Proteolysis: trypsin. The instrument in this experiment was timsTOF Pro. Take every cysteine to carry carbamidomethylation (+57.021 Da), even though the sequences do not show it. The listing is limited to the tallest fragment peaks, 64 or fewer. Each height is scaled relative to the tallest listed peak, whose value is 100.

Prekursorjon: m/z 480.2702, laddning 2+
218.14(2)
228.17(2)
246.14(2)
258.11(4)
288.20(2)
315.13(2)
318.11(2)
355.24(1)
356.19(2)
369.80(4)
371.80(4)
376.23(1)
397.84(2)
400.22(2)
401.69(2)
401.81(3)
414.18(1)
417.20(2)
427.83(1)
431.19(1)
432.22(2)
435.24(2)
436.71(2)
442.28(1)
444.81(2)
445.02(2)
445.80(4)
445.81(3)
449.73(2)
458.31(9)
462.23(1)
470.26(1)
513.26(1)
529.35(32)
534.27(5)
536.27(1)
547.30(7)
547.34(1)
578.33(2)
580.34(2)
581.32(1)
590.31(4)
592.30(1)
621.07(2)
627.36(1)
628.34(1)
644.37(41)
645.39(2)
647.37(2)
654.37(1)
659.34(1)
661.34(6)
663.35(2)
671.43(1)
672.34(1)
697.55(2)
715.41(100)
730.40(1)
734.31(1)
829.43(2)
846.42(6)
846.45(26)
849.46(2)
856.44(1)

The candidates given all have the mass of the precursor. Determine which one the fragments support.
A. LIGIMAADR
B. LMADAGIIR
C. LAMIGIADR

Option B. Totals of matched b and y ions: 2 for A, 8 for B and 2 for C.

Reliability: firm
Ion assignments:
  258.11 ADA internal
  288.20 y2
  318.11 MAD internal
  355.24 AGII internal
  431.19 b4
  458.31 y4
  529.35 y5
  644.37 y6
  672.34 b7
  715.41 y7
  829.43 y8-17
  846.45 y8